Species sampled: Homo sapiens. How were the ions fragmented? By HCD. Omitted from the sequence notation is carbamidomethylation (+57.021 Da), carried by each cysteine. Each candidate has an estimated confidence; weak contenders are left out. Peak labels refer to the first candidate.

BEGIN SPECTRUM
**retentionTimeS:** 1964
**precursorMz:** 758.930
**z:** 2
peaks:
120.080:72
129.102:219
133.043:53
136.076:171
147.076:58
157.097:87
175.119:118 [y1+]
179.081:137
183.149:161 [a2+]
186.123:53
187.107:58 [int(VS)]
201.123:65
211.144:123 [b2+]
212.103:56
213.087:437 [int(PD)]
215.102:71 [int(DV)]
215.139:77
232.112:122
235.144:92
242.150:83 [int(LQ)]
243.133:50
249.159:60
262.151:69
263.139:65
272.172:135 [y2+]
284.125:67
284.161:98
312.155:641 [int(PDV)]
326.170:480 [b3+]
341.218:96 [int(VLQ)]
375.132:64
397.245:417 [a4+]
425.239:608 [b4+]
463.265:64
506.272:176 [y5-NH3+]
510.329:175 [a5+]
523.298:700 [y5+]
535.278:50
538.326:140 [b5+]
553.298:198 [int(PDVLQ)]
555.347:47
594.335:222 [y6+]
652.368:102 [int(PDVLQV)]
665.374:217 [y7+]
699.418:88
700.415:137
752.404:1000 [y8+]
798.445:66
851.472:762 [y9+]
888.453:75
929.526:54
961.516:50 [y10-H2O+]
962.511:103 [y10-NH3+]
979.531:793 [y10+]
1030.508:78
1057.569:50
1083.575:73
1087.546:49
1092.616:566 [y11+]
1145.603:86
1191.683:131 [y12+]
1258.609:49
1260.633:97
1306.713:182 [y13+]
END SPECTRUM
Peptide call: LPDVLQVSAAPPGPR [99%]
PTMs: none
Formula: C68H113N19O20
Share of listed intensity explained: 76%
Protein match: Immunoglobulin superfamily member 8 (IGSF8, Q969P0)
Order taken from the database: L1-P2, P11-G13